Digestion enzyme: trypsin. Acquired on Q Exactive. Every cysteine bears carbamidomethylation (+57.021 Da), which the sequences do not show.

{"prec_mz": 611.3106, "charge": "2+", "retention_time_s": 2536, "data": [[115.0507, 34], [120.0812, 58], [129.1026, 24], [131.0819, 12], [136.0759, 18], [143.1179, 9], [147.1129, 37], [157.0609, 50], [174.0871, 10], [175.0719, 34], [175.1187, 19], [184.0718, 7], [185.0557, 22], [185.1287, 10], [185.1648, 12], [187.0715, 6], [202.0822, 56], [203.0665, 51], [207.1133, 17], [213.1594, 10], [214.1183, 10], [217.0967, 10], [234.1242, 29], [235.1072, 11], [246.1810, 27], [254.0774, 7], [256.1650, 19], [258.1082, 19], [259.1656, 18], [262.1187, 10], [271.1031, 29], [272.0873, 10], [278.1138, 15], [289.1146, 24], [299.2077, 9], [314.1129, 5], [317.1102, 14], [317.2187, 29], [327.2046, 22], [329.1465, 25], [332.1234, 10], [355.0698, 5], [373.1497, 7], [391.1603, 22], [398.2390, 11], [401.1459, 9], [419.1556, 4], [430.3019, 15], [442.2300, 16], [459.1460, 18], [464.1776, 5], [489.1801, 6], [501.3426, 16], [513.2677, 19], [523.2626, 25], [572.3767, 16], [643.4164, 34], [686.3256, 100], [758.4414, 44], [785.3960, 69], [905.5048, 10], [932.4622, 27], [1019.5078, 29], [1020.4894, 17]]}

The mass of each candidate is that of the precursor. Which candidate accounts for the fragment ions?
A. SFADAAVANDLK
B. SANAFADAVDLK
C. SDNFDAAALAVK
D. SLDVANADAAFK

Candidate C.

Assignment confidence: 99%
Assigned peaks: y1 = 147.1129 | y2 = 246.1810 | y3 = 317.2187 | y4 = 430.3019 | y5 = 501.3426 | y6 = 572.3767 | y7 = 643.4164 | y8 = 758.4414 | y9 = 905.5048 | b2 = 203.0665 | b3 = 317.1102 | b4 = 464.1776 | y1-H2O = 129.1026 | y3-H2O = 299.2077 | b2-H2O = 185.0557 | a2 = 175.0719 | a3 = 289.1146 | int(AAA) = 214.1183 | int(AAL) = 256.1650 | int(DAA) = 258.1082 | int(AAAL) = 327.2046 | int(DAAA) = 329.1465 | imm. F = 120.0812
Probable second peptide in the scan: SNSFVYNFSR (2+, m/z 610.79): y1 = 175.1187 | b2 = 202.0822 | y4 = 523.2626 | y5 = 686.3256 | y6 = 785.3960 | y7 = 932.4622